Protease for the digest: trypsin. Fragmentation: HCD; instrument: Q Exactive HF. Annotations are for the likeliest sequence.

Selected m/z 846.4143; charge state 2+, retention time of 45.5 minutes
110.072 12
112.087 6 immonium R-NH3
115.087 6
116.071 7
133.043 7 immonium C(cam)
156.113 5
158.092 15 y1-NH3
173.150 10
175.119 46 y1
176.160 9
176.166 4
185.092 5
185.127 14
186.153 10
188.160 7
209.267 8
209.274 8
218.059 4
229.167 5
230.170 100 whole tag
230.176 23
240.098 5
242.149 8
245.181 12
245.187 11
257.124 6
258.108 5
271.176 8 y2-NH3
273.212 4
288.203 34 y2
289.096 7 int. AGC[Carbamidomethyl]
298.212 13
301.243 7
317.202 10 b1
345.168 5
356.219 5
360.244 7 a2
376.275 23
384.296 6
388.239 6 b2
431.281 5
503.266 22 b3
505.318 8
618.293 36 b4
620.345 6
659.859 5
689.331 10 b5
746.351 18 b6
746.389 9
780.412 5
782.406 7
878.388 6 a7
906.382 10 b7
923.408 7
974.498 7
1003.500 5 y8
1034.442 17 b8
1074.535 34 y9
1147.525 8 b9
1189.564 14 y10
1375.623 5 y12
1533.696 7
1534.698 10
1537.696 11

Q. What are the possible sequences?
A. [TMT6plex]-SADDAGC[Carbamidomethyl]QLQELR
Confidence: secure, 99%
Other contenders: none in contention

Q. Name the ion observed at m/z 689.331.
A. The ion observed at m/z 689.331 is b5. It represents the first 5 residues (SADDA), charge 1+.

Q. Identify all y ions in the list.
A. y1, y2, y8, y9, y10 and y12.

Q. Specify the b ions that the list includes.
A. b1, b2, b3, b4, b5, b6, b7, b8 and b9.

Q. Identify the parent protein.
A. MORC family CW-type zinc finger protein 3 (MORC3, Q14149), residues 688 to 700.